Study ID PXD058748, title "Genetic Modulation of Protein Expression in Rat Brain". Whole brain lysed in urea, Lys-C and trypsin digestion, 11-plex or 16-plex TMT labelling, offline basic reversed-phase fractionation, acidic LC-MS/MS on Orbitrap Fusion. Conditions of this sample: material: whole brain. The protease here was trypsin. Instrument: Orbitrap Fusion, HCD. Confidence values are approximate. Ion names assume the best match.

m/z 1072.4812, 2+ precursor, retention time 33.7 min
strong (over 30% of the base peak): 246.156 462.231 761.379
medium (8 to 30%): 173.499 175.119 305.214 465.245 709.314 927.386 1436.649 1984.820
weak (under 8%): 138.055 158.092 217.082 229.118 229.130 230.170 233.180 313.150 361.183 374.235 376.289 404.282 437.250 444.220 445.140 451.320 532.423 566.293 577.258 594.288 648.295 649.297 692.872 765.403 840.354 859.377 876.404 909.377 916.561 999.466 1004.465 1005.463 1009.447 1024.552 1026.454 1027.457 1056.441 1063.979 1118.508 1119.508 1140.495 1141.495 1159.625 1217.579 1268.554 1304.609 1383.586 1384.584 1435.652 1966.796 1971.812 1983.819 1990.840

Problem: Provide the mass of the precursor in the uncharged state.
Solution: M = (m/z − 1.00728) × 2 = 2142.948 Da.

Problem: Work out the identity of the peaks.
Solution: 175.12 (y1 +R) | 246.16 (y2 +A) | 361.18 (y3 +D) | 462.23 (y4 +T) | 577.26 (y5 +D) | 648.30 (y6 +A) | 761.38 (y7 +L) | 876.40 (y8 +D) | 1004.47 (y9 +Q) | 1118.51 (y10 +N) | 1217.58 (y11 +V) | 1304.61 (y12 +S) | 1435.65 (y13 +M) | 465.25 (b1 +(tmtpro)-C(cam)) | 594.29 (b2 +E) | 709.31 (b3 +D) | 840.35 (b4 +M) | 927.39 (b5 +S) | 1026.45 (b6 +V) | 1140.50 (b7 +N) | 1268.55 (b8 +Q) | 1383.59 (b9 +D) | 158.09 (y1-17) | 229.13 (y2-17) | 444.22 (y4-18) | 859.38 (y8-17) | 909.38 (b5-18) | 437.25 (a1) | 566.29 (a2) | 217.08 (int(DT)) | 229.12 (int(DL)) | 305.21 (whole tag) | 1005.46 (y9 isotope) | 1027.46 (b6 isotope) | 1141.50 (b7 isotope)

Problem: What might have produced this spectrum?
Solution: {"(tmtpro)-C(cam)EDMSVNQDLADTDAR": "confident"}

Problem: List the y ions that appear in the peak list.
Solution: y1, y2, y3, y4, y5, y6, y7, y8, y9, y10, y11, y12 and y13.

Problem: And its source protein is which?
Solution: Annexin A1 (Anxa1, P07150), residues 189 to 204.

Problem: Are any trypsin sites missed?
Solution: The peptide contains none.

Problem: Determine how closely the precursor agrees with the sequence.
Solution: Computed m/z 1072.4814, giving -0.2 ppm error.